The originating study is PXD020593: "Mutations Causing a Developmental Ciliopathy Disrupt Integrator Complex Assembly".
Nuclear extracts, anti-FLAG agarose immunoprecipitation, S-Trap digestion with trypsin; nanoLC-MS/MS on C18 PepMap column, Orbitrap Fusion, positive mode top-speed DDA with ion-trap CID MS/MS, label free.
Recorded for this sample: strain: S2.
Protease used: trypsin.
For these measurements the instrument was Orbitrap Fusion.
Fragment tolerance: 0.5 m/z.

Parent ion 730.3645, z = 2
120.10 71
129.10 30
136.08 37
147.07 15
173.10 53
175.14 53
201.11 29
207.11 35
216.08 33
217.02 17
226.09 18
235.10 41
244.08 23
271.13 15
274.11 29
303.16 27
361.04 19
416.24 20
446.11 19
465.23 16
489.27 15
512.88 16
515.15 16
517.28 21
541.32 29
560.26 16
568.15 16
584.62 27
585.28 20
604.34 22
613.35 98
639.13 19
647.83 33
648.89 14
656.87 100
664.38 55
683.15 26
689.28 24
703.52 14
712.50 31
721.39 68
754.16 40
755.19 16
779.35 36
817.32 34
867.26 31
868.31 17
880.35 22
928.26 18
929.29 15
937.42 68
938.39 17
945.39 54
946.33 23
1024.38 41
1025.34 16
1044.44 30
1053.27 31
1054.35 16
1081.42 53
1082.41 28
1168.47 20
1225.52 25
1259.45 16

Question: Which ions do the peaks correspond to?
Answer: 175.14: y1 +R; 303.16: y2 +Q; 489.27: y3 +W; 560.26: y4 +A; 689.28: y5 +E; 817.32: y6 +Q; 945.39: y7 +Q; 1044.44: y8 +V; 1259.45: y10 +SQ; 201.11: b2 +TV; 416.24: b4 +SQ; 515.15: b5 +V; 173.10: a2; 721.39: prec-H2O^2; 946.33: y7 iso1

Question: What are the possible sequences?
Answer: TVSQVQQEAWQR
How sure: 0.99

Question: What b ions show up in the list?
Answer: b2, b4 and b5.

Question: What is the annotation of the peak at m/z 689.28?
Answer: The peak at m/z 689.28 is y5: the last 5 residues (EAWQR), charge 1+.

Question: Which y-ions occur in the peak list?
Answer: y1, y2, y3, y4, y5, y6, y7, y8 and y10.